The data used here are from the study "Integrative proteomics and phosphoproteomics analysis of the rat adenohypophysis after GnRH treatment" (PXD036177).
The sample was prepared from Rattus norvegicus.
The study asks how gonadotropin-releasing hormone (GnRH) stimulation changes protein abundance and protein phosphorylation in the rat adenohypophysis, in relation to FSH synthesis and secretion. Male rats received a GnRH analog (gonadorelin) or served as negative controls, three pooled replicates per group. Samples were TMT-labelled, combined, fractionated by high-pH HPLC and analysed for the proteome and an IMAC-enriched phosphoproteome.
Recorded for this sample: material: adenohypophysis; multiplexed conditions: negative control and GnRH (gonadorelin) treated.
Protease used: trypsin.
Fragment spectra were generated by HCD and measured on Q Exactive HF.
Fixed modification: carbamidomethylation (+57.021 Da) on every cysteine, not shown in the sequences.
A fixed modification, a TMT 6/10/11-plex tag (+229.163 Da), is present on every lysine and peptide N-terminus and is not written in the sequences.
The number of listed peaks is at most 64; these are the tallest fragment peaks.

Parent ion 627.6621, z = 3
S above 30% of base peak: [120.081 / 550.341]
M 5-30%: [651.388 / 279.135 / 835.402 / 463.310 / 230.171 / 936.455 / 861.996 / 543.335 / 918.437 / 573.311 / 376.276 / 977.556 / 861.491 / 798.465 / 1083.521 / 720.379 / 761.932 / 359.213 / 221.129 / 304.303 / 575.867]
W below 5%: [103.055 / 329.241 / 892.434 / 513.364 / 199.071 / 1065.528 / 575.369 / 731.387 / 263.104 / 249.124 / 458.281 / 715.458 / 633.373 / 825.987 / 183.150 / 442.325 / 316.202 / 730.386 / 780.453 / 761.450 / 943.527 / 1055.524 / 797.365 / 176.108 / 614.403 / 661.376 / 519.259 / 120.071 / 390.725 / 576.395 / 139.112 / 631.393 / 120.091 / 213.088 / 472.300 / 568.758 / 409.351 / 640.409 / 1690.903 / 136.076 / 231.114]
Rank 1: EVDFDTFFTSSK (confidence 99%)
Modified residues: only the fixed ones; Precursor error: +1.9 ppm; Bonds covered: 11 of 11; Observed mass: 1879.964 Da; Stretches of unproven order: none
Interpreted peaks: immonium F at 120.081, internal-TF-CO at 221.129, tag ion at 230.171, internal-TF-H2O at 231.114, internal-TF at 249.124, internal-DF at 263.104, b1 at 359.213, y1 at 376.276, y5-H2O 2+ at 390.725, b2 at 458.281, y2 at 463.310, y3 at 550.341, b3 at 573.311, y4-H2O at 633.373, y4 at 651.388, b4 at 720.379, y5-H2O at 780.453, y5 at 798.465, b5 at 835.402, b6-H2O at 918.437, b6 at 936.455, a7 at 1055.524, b7 at 1083.521